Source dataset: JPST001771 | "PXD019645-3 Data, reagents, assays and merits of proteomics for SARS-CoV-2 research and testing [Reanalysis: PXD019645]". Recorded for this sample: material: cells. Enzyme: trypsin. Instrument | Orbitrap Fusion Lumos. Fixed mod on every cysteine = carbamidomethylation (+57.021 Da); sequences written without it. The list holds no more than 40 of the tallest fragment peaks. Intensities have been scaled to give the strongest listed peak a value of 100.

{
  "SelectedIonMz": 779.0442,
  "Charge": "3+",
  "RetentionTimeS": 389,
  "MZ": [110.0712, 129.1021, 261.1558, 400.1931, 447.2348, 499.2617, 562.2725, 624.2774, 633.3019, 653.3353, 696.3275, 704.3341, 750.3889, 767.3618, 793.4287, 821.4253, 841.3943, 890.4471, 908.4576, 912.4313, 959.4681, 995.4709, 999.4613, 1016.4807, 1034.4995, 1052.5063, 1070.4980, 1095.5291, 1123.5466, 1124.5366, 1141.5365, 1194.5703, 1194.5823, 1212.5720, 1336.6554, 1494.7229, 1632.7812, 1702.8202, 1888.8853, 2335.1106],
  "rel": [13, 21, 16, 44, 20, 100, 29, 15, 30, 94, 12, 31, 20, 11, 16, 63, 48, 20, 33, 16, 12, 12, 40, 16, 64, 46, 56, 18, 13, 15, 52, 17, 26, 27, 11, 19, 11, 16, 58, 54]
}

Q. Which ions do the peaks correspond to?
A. 261.16 -> y2 +NK; 447.23 -> y3 +W; 633.30 -> y5 +AD; 704.33 -> y6 +A; 841.39 -> y7 +H; 912.43 -> y8 +A; 999.46 -> y9 +S; 1070.50 -> y10 +A; 1141.54 -> y11 +A; 1212.57 -> y12 +A; 400.19 -> b3 +RQD; 499.26 -> b4 +V; 653.34 -> b6 +PG; 750.39 -> b7 +P; 821.43 -> b8 +A; 908.46 -> b9 +S; 1052.51 -> b11 +SG; 1123.55 -> b12 +A; 1194.58 -> b13 +A; 1336.66 -> b15 +AA; 1494.72 -> b17 +SA; 1702.82 -> b19 +HA; 1888.89 -> b21 +AD; 129.10 -> y1-H2O; 1194.57 -> y12-H2O; 959.47 -> y21-H2O^2; 890.45 -> b9-H2O; 1034.50 -> b11-H2O; 793.43 -> a8; 2335.11 -> parent; 110.07 -> imm H

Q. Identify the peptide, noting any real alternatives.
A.
* RQDVPGPASSGAAAASAHAADWNK, 99%

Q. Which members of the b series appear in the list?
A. b3, b4, b6, b7, b8, b9, b11, b12, b13, b15, b17, b19 and b21.

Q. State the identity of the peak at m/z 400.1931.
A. At m/z 400.1931 the ion is b3, which denotes the first 3 residues (RQD), charge 1+.

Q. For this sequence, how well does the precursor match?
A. Error +0.3 ppm vs. calculated m/z 779.0440.

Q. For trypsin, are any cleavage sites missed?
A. After R1; 1 in total.